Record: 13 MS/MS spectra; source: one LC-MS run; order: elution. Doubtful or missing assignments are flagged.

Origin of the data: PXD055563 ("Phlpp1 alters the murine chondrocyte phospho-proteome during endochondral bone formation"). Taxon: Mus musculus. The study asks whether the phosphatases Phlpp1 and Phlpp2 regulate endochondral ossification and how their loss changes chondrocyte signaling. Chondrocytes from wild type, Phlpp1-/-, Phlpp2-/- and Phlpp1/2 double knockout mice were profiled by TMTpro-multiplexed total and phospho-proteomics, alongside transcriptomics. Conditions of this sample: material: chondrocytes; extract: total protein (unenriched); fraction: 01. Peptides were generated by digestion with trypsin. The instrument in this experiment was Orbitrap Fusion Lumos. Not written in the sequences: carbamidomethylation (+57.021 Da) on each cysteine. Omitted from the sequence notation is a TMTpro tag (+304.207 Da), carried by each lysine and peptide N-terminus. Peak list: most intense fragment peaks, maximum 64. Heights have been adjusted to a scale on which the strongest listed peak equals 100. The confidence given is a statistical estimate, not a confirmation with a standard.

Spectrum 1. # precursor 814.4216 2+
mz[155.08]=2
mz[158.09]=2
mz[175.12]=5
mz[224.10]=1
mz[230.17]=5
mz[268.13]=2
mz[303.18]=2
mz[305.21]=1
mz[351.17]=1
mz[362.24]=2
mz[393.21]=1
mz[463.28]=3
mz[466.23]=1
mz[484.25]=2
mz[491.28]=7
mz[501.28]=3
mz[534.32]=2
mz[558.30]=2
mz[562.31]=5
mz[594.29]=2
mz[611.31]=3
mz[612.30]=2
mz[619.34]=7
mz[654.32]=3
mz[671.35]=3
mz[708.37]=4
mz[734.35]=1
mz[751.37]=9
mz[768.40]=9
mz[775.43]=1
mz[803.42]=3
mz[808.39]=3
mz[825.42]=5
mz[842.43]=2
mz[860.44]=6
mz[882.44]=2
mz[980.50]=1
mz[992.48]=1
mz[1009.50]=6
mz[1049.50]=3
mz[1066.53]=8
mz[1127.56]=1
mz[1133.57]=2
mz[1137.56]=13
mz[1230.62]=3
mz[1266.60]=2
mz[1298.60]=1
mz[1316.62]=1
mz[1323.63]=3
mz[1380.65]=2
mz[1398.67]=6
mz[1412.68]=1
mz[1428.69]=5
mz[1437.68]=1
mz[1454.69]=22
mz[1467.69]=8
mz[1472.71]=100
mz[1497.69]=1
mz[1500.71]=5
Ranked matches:
#1 GEAGPSGPP[Oxidation]GPTGAR (highly likely, 90%)
From protein: Collagen alpha-1(I) chain (Col1a1, P11087)
Annotation:
158.09: y1-NH3
175.12: y1
268.13: GPP[Oxidation] internal
303.18: y3
305.21: whole tag
362.24: b1
463.28: a2
466.23: PP[Oxidation]GPT internal
484.25: y5-NH3
491.28: b2
501.28: y5
534.32: a3
558.30: y6
562.31: b3
619.34: b4
654.32: y7-NH3
671.35: y7
751.37: y8-NH3
768.40: y8
775.43: a6
803.42: b6
808.39: y9-NH3
825.42: y9
842.43: b7-H2O
860.44: b7
992.48: y11-NH3
1009.50: y11
1049.50: y12-NH3
1066.53: y12
1127.56: b10
1137.56: y13
1266.60: y14

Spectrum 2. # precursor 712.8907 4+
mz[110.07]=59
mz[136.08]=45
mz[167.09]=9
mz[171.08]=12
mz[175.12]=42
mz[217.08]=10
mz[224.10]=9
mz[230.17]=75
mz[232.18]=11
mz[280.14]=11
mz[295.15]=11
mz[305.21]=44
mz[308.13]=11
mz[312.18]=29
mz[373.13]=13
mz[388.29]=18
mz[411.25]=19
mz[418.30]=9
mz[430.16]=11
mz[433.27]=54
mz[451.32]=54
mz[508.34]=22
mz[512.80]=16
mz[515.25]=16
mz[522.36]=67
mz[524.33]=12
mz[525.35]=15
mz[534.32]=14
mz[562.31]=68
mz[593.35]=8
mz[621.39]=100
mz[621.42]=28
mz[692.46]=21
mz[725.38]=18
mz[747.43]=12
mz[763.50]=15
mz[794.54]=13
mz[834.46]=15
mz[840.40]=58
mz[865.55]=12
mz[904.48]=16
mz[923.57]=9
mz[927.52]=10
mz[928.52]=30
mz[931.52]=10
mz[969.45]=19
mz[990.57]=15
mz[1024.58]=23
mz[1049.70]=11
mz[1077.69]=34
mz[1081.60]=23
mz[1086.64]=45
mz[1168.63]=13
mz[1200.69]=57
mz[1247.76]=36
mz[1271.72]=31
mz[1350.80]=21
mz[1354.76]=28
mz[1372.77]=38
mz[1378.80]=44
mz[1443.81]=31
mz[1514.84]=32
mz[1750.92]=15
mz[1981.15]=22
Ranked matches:
#1 GKP[Oxidation]GLP[Oxidation]GMP[Oxidation]GSDGLP[Oxidation]GHP[Oxidation]GK (more likely than not, 65%)
Annotation:
110.07: H immonium
305.21: whole tag
308.13: P[Oxidation]GH internal
373.13: P[Oxidation]GSD internal
430.16: P[Oxidation]GSDG internal
451.32: y1
508.34: y2
621.39: y3
794.54: b2
904.48: b13++
928.52: y6
1049.70: a5
1077.69: b5
1081.60: y8-NH3
1247.76: b7
1350.80: a8
1378.80: b8
1750.92: b12

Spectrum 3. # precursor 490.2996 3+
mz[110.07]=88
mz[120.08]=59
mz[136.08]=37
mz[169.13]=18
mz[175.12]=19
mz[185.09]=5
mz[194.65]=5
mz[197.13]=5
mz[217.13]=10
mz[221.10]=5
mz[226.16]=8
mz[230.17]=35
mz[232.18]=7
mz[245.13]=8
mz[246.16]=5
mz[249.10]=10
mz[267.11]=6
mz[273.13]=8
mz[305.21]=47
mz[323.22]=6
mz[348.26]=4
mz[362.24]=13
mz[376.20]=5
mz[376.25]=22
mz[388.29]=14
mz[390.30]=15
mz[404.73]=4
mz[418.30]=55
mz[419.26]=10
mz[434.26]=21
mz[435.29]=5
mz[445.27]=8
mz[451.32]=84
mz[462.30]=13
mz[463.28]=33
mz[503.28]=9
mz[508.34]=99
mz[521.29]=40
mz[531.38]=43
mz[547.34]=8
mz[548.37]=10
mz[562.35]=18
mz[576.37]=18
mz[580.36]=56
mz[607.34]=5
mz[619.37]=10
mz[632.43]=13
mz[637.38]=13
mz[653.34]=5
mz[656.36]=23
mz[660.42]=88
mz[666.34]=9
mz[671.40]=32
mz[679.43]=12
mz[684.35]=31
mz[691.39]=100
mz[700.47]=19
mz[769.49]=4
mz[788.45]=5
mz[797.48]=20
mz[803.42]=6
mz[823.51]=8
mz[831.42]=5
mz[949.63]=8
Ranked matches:
#1 LLEHYGK with an M+1 precursor (highly likely, 95%)
Annotation:
110.07: H immonium
136.08: Y immonium
226.16: y1++
249.10: EH-H2O internal
267.11: EH internal
305.21: whole tag
390.30: a1
404.73: y4++
418.30: b1
451.32: y1
508.34: y2
531.38: b2
632.43: a3
660.42: b3
671.40: y3
769.49: a4
797.48: b4

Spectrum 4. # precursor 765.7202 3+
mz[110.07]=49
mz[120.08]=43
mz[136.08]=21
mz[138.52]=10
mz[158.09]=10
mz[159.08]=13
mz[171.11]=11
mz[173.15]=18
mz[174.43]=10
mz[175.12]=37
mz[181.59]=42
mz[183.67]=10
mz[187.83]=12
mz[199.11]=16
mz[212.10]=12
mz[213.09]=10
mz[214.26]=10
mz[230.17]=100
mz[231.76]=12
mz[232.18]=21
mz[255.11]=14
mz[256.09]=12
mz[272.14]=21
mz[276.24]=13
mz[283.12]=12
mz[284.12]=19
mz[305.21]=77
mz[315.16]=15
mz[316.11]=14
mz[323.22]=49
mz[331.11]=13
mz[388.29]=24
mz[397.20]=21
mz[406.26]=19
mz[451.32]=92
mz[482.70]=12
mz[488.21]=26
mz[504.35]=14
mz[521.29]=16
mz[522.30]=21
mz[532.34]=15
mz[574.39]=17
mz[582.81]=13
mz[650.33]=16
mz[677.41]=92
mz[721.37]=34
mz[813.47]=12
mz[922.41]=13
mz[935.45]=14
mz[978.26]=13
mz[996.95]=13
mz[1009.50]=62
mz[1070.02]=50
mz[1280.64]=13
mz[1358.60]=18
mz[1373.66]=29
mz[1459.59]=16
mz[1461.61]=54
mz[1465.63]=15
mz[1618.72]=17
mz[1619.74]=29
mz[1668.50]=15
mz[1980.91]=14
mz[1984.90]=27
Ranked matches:
#1 TDEAFFDSERDPEK with an M+1 precursor (almost certain, 99%)
From protein: HEAT repeat-containing protein 1 (Heatr1, G3X9B1)
Annotation:
120.08: F immonium
305.21: whole tag
316.11: DEA internal
406.26: b1
451.32: y1
488.21: DSER internal
521.29: b2
522.30: b2 isotope
582.81: y7++
650.33: b3
677.41: y3
721.37: b4
922.41: b13++

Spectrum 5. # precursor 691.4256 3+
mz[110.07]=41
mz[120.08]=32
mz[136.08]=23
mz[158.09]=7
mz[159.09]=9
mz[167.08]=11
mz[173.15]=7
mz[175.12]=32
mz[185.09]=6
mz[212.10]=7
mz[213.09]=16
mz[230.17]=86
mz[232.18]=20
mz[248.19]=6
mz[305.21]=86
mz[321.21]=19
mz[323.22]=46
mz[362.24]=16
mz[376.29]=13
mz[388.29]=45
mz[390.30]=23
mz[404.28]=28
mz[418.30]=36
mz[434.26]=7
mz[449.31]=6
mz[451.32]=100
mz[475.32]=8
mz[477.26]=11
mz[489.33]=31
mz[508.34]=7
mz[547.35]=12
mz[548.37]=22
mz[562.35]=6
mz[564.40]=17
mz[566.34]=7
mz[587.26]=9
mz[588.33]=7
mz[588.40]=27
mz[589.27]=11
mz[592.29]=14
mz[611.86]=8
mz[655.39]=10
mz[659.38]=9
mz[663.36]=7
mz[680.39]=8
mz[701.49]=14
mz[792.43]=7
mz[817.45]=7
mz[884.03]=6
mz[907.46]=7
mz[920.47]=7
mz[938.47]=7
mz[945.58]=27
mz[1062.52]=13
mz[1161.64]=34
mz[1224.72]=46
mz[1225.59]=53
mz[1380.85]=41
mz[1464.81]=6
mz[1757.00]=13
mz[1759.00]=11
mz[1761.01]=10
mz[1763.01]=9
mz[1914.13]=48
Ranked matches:
#1 LAVLKEENDK with an M+1 precursor (almost certain, 99%)
From protein: Tyrosine-protein kinase BAZ1B (Baz1b, Q9Z277)
Annotation:
305.21: whole tag
390.30: a1
418.30: b1
451.32: y1
489.33: b2
566.34: y2
588.40: b3
663.36: y3-NH3
680.39: y3
701.49: b4
920.47: y5-H2O
938.47: y5

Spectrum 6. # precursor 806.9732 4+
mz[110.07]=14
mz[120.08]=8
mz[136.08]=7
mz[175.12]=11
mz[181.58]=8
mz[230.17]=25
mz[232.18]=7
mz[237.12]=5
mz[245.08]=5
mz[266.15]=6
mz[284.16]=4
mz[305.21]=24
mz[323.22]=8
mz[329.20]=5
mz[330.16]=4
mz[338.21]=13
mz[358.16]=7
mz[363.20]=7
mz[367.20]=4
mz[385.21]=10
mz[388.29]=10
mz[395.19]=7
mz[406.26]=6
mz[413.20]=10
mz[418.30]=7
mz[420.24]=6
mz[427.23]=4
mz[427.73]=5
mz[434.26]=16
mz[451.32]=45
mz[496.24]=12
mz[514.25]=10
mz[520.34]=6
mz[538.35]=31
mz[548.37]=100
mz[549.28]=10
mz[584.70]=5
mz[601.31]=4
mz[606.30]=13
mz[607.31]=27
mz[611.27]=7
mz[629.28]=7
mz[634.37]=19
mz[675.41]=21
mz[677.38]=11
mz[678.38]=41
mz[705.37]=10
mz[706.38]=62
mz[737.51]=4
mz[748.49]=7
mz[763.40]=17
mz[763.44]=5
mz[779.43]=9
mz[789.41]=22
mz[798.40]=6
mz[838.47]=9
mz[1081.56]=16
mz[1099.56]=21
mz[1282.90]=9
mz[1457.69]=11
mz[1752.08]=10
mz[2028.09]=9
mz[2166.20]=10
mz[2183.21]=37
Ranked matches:
#1 KLKPQEN[Deamidated]GMEDPPVSLPK (more likely than not, 75%)
Annotation:
266.15: PVS-H2O internal
284.16: PVS internal
305.21: whole tag
451.32: y1
548.37: y2
584.70: b7+++
634.37: y9-H2O++
737.51: b1
748.49: y4
1282.90: b3
1752.08: b7
2166.20: b11-H2O

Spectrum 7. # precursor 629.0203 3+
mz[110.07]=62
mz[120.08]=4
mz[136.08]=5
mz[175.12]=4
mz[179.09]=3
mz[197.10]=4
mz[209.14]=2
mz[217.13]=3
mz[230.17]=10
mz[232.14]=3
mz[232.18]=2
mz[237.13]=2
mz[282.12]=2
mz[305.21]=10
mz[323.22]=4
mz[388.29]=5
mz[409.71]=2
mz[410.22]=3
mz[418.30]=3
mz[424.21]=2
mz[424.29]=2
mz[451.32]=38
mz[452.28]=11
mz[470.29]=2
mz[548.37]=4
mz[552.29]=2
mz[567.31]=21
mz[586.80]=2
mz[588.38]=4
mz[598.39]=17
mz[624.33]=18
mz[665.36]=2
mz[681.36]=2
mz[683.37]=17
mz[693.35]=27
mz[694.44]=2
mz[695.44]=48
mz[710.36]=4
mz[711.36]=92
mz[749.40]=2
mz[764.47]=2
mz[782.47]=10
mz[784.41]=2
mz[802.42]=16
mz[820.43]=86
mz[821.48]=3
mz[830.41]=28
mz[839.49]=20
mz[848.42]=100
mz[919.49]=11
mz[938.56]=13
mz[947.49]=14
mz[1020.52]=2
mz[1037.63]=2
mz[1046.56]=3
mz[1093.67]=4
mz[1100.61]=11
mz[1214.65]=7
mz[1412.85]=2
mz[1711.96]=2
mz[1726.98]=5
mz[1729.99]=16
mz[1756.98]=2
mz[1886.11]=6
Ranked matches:
#1 FN[Deamidated]GSHVVGSPFK (almost certain, 99%)
From protein: Filamin-B (Flnb, Q80X90)
Annotation:
110.07: H immonium
120.08: F immonium
209.14: HV-CO internal
237.13: HV internal
282.12: GSH internal
305.21: whole tag
424.29: a1
451.32: y1
452.28: b1
552.29: b8++
567.31: b2
586.80: b9-H2O++
598.39: y2
624.33: b3
683.37: a4
693.35: b4-H2O
695.44: y3
711.36: b4
764.47: y4-H2O
782.47: y4
820.43: a5
821.48: y5-H2O
830.41: b5-H2O
839.49: y5
848.42: b5
919.49: a6
938.56: y6
947.49: b6
1037.63: y7
1046.56: b7

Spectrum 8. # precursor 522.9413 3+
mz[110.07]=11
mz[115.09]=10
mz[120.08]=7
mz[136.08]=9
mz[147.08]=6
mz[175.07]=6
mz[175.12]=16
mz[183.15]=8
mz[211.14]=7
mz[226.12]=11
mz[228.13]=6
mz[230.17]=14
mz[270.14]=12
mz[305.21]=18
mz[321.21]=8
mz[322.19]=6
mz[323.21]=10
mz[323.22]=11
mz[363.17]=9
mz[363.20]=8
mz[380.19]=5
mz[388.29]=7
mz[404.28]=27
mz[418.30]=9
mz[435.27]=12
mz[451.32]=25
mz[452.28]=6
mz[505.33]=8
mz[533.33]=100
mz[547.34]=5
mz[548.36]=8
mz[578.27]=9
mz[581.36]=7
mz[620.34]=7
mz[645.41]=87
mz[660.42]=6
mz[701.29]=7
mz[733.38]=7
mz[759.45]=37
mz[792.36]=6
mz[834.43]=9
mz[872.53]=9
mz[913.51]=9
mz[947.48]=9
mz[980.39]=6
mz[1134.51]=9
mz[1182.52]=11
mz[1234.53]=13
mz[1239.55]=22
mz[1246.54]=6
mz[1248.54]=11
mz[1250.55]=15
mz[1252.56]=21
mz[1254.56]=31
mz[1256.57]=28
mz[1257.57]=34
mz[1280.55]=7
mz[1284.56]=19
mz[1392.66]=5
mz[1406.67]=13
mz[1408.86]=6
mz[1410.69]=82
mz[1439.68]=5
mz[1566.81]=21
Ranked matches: not identified

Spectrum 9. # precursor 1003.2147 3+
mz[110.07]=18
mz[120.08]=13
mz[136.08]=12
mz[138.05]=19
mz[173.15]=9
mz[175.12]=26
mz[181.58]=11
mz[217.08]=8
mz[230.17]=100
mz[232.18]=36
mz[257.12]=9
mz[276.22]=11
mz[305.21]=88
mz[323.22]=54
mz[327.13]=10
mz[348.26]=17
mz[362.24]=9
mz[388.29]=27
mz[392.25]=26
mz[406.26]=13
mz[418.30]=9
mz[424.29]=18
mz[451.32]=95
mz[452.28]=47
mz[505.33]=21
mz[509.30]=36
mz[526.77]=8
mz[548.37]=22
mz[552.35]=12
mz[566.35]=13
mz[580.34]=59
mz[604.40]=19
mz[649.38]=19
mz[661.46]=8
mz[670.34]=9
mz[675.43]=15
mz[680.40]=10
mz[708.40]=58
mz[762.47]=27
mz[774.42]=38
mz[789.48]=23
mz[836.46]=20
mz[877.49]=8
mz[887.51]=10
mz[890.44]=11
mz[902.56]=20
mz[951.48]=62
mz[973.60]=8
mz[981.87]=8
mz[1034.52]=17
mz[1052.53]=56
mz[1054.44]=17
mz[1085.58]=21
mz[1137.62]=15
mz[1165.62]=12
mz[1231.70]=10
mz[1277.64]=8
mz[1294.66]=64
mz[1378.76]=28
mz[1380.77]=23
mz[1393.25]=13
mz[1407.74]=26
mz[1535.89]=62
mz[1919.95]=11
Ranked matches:
#1 FGAQQDTIEIPEKDLM[Oxidation]DK with an M+1 precursor (highly likely, 85%)
#2 FGAQQDTIEIP[Oxidation]EKDLMDK with an M+1 precursor (less likely, 15%)
Localization is not certain.
From protein: DNA replication licensing factor MCM2 (Mcm2, P97310)
Annotation (best match):
120.08: F immonium
257.12: GAQ internal
305.21: whole tag
424.29: a1
451.32: y1
452.28: b1
509.30: b2
552.35: a3
566.35: y2
580.34: b3
649.38: y3-CH4SO
680.40: a4
708.40: b4
762.47: y4-CH4SO
774.42: PEKD internal
836.46: b5
877.49: y5-CH4SO
887.51: PEKDL internal
951.48: b6
1034.52: b7-H2O
1052.53: b7
1137.62: a8
1165.62: b8
1277.64: b9-NH3
1294.66: b9
1407.74: b10
1535.89: y8-CH4SO

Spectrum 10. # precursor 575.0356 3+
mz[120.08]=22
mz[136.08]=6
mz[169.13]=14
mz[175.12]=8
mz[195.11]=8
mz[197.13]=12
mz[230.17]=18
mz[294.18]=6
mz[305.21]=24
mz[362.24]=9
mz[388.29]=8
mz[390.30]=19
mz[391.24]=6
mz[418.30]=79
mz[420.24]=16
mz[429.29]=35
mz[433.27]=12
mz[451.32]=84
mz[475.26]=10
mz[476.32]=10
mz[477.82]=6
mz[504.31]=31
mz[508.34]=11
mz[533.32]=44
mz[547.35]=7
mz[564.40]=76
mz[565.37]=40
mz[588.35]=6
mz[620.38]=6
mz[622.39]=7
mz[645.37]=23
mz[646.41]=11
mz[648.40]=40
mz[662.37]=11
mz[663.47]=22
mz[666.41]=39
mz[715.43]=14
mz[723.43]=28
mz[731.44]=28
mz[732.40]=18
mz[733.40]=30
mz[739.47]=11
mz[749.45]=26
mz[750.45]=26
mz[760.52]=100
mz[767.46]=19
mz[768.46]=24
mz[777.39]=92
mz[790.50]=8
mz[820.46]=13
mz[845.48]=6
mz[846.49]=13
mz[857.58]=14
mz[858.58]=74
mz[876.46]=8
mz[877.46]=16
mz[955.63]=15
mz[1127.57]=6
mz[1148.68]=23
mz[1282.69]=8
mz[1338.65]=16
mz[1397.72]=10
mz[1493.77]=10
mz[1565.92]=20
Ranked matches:
#1 LFTTPPPVIK with an M+2 precursor (almost certain, 99%)
From protein: DEAH (Asp-Glu-Ala-His) box polypeptide 37 (Dhx37, Q6NZL1)
Annotation:
120.08: F immonium
169.13: PV-CO internal
195.11: PP internal
197.13: PV internal
294.18: PPV internal
305.21: whole tag
390.30: a1
391.24: PPPV internal
418.30: b1
429.29: y5++
451.32: y1
477.82: y6++
547.35: b2-H2O
564.40: y2
565.37: b2
648.40: b3-H2O
663.47: y3
666.41: b3
739.47: a4
749.45: b4-H2O
750.45: b4-H2O isotope
760.52: y4
767.46: b4
768.46: b4 isotope
857.58: y5
858.58: y5 isotope

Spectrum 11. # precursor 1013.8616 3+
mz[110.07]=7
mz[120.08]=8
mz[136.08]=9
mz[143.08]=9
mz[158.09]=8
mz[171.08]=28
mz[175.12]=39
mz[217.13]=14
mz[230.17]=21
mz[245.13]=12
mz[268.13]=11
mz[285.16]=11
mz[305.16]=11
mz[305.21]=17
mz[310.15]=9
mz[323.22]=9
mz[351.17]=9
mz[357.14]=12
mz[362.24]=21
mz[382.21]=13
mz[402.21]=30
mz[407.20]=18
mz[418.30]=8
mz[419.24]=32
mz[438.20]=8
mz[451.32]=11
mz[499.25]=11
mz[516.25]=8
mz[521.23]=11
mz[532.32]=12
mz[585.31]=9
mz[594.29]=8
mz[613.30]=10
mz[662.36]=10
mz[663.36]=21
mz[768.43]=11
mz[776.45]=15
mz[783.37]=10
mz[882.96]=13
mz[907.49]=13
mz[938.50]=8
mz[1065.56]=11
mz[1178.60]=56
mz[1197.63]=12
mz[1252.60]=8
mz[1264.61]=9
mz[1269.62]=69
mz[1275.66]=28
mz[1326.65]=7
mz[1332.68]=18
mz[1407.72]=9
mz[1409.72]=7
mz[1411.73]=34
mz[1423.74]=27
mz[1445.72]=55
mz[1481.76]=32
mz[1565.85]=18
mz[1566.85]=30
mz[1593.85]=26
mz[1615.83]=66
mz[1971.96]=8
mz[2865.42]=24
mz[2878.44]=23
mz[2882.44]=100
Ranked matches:
#1 GPP[Oxidation]GRP[Oxidation]GLP[Oxidation]GADGLP[Oxidation]GPP[Oxidation]GTMLMLPFR (more likely than not, 70%)
Annotation:
120.08: F immonium
143.08: P[Oxidation]G-CO internal
158.09: y1-NH3
171.08: P[Oxidation]G internal
175.12: y1
245.13: ML internal
268.13: PP[Oxidation]G internal
305.16: y2-NH3
305.21: whole tag
357.14: P[Oxidation]GAD internal
362.24: b1
402.21: y3-NH3
419.24: y3
438.20: P[Oxidation]GPP[Oxidation]G internal
516.25: P[Oxidation]GTML internal
532.32: y4
613.30: PP[Oxidation]GTML internal
663.36: y5
768.43: b5-NH3
776.45: y6
882.96: b16++
907.49: y7
938.50: b7-NH3
1065.56: y9
1178.60: y10
1275.66: y11
1332.68: y12
1407.72: b12-NH3
1445.72: y13
1481.76: b13
1615.83: y15
1971.96: y19

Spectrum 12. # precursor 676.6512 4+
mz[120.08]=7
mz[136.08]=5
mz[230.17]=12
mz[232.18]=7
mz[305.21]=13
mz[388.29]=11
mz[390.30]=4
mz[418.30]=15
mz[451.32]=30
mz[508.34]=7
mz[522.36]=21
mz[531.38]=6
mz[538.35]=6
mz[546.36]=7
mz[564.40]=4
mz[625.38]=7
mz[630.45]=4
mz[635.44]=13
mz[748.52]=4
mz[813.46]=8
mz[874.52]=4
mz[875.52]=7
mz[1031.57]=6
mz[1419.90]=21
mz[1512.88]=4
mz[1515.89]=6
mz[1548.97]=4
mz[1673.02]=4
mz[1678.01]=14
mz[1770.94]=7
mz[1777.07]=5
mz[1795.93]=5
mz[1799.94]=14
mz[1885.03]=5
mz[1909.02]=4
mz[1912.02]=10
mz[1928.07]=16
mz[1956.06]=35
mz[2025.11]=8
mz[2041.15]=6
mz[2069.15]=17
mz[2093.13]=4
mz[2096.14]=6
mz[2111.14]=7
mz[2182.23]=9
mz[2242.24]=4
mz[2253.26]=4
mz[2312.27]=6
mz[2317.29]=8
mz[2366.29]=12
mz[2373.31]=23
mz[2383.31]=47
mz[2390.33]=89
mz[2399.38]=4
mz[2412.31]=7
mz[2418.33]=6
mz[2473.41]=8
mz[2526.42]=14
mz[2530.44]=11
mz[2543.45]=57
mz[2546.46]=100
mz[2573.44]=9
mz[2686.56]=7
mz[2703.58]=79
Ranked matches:
#1 LQQLEDKLNNELLAK + a sodium ion in place of a proton (+21.982 Da) (site open) (highly likely, 90%)
From protein: Alpha-1-antiproteinase (SERPINA1, P34955)
Annotation:
305.21: whole tag
390.30: a1
418.30: b1
451.32: y1
522.36: y2
546.36: b2
635.44: y3
748.52: y4
1031.57: b6
1673.02: y9
1928.07: a11
1956.06: b11
2041.15: a12
2069.15: b12
2182.23: b13
2253.26: b14
2703.58: parent

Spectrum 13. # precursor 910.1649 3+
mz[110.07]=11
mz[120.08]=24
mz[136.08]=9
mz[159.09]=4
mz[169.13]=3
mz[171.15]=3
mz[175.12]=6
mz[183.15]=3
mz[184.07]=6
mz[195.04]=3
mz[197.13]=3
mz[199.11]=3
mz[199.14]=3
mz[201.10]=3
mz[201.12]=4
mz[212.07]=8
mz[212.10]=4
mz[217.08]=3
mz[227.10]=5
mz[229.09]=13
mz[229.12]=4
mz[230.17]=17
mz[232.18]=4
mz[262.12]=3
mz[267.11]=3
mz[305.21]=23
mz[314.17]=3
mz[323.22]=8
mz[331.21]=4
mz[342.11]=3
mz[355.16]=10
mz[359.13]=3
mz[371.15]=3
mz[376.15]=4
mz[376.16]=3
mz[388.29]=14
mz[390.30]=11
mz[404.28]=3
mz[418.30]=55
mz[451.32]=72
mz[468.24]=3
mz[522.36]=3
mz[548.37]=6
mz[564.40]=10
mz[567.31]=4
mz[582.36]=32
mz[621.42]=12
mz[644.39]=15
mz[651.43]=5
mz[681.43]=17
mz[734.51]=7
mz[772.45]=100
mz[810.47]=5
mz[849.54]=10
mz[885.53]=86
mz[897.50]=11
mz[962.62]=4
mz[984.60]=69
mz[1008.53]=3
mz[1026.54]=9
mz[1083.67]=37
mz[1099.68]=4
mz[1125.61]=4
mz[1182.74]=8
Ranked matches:
#1 IPEQIVVVDSSMVESEVMK with an M+1 precursor (almost certain, 99%)
From protein: General transcription factor 3C polypeptide 1 (Gtf3c1, Q8K284)
Annotation:
171.15: VV-CO internal
199.11: PE-CO internal
199.14: VV internal
201.12: VE-CO internal
217.08: ES internal
227.10: PE internal
229.12: VE internal
305.21: whole tag
314.17: VVD internal
355.16: PEQ internal
390.30: a1
418.30: b1
451.32: y1
468.24: PEQI internal
567.31: PEQIV internal
582.36: y2
644.39: b3
681.43: y3
772.45: b4
810.47: y4
885.53: b5
897.50: y5
984.60: b6
1008.53: y6-H2O
1026.54: y6
1083.67: b7
1125.61: y7
1182.74: b8